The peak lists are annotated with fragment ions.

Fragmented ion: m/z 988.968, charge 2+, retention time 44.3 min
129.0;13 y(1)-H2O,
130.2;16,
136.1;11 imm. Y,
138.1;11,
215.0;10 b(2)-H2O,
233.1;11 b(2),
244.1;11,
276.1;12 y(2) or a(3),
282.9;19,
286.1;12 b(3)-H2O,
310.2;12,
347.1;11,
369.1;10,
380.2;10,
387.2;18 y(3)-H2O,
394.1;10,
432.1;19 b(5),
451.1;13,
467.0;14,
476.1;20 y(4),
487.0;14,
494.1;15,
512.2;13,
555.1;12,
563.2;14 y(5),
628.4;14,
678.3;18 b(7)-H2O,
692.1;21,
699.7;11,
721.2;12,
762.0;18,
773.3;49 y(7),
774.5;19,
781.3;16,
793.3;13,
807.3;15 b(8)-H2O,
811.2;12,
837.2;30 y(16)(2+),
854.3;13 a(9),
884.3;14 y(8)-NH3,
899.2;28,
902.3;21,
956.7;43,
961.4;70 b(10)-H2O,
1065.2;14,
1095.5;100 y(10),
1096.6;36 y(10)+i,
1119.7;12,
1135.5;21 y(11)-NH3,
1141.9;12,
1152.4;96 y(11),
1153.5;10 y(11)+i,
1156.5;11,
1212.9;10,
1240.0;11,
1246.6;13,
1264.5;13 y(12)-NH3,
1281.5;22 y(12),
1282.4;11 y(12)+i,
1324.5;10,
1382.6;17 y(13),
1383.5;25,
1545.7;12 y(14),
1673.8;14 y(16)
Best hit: MTAGAYTEGPPQPLSAEEK (secure)
Modified residues: none
Molecular formula: C85H133N21O31S
Monoisotopic mass: 1975.9197 Da
Cleavages seen: 10 of 18
Observed mass: 1975.921 Da

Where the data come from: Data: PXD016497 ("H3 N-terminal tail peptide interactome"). The sample was taken from Xenopus laevis. Conditions of this sample: material: egg extract; extract: biotinylated H3.3 N-terminal tail peptide pull-down, streptavidin beads. Digestion of the proteins employed trypsin. Note that the data were acquired on Orbitrap Fusion with HCD fragmentation. The fragment scans are low resolution (about ±0.5 m/z).